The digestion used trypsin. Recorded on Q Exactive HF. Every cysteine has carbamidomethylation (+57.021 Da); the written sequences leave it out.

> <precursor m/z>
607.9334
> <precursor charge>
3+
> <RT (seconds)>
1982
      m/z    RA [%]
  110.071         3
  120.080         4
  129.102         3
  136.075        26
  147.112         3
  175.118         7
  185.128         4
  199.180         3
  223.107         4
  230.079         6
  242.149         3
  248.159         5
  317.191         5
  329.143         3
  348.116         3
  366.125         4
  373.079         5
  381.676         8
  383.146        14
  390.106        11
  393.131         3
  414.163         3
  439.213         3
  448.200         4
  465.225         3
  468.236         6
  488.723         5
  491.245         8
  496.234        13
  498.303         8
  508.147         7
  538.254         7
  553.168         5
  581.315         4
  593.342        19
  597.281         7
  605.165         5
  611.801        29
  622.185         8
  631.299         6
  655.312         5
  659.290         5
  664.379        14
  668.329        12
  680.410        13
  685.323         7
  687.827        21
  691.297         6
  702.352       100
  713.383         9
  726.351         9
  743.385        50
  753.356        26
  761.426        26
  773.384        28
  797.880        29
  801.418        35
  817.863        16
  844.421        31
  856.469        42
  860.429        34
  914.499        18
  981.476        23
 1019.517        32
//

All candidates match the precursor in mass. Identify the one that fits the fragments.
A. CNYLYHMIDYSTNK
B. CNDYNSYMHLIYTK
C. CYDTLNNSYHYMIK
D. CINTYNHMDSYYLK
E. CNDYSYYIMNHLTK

The answer is CNDYSYYIMNHLTK, option E.

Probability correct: 99%
Peaks accounted for: 110.071: imm H, 129.102: y1-18, 136.075: imm Y, 147.112: y1, 248.159: y2, 373.079: b3-17, 383.146: int. MNH, 390.106: b3, 414.163: int. YSY, 496.234: int. IMNH, 498.303: y4, 553.168: b4, 622.185: b5-18, 726.351: y6-17, 743.385: y6, 856.469: y7